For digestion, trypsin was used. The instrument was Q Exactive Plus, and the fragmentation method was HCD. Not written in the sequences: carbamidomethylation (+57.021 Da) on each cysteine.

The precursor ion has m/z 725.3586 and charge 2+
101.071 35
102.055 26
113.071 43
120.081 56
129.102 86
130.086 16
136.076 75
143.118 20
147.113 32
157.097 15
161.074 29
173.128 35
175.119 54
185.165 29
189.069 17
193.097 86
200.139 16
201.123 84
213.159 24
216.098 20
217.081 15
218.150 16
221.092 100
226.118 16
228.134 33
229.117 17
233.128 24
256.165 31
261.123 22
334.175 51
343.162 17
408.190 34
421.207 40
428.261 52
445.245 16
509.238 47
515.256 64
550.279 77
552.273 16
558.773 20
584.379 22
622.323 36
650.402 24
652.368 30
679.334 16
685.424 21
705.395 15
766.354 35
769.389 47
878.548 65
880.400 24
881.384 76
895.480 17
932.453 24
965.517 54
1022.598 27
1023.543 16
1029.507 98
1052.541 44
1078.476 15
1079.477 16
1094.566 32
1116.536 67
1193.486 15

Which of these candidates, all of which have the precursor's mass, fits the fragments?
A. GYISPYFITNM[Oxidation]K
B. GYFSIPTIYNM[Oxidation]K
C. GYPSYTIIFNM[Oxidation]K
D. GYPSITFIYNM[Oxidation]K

Result: A, GYISPYFITNM[Oxidation]K. Matched b and y ions: 13 for A, 3 for B, 3 for C and 4 for D.

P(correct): 99%
Peak labels: b2 221.092, y8 1029.507, y1-H2O 129.102, a2 193.097, imm Y 136.076, y9 1116.536, y8(2+) 515.256, imm F 120.081, b3 334.175, y6 769.389, y4 509.238, y9-CH4SO 1052.541, b4 421.207, y5 622.323, y3 408.190, y1 147.113, y7 932.453, y9(2+) 558.773, y1-NH3 130.086, y6-CH4SO 705.395